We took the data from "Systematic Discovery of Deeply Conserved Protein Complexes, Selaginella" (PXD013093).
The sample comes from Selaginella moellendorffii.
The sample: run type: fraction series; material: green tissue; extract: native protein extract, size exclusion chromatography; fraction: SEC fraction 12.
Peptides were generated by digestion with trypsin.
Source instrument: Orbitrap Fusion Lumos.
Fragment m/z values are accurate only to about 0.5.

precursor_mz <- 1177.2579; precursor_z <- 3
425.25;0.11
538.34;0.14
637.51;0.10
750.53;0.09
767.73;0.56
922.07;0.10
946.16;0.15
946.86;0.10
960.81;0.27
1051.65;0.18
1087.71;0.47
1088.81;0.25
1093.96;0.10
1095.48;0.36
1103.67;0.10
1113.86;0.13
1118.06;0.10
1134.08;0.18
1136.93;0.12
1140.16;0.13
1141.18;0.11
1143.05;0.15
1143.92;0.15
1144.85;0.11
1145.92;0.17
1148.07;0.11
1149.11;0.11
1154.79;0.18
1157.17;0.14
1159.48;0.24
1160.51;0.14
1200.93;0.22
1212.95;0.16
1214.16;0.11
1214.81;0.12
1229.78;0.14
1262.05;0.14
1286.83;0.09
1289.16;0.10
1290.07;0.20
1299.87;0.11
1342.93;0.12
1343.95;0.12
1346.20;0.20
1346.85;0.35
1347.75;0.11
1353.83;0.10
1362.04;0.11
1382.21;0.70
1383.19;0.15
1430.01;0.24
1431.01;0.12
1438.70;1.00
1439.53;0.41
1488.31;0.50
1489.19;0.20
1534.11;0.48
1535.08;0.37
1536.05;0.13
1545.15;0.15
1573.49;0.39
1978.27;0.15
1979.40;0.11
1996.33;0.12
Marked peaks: y29²⁺ at 1438.70 | y28²⁺ at 1382.21 | b9 at 767.73 | y30²⁺ at 1488.31 | y15 at 1534.11 | y11 at 1087.71 | y32²⁺ at 1573.49 | y15 13C at 1535.08 | y22²⁺ at 1095.48 | y27²⁺ at 1346.85 | y11 13C at 1088.81 | y29-H2O²⁺ at 1430.01 | y12 at 1200.93 | y23-H2O²⁺ at 1143.92 | y31²⁺ at 1545.15 | b27-H2O²⁺ at 1262.05 | y13 at 1299.87 | y28³⁺ at 922.07 | b8-NH3 at 637.51
Call: QAGGAGLVLAN[+0.9840]SDADGGELIADPHVLPATNVDAQSGK [low, 55%]; alternatively QAGGAGLVLANSDADGGELIADPHVLPATN[+0.9840]VDAQSGK [very low, 5%]; alternatively something else [low, 40%]